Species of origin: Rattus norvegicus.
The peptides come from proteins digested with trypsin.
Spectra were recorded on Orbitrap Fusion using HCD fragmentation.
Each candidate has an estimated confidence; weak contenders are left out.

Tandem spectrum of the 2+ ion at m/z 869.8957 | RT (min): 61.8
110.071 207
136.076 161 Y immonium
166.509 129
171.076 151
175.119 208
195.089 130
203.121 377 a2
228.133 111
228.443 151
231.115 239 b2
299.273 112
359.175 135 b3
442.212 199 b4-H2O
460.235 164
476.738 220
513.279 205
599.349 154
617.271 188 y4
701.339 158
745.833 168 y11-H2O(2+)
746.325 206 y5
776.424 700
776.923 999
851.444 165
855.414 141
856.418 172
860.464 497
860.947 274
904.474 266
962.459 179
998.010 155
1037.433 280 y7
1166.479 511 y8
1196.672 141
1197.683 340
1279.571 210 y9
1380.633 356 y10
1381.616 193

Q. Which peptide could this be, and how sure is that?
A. MVQTLEQYEFC(cam)YK
Certainty: near certain, 99%

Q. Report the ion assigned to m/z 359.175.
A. m/z 359.175 is due to b3, that is, the first 3 residues (MVQ), charge 1+.

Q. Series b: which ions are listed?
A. b2 and b3.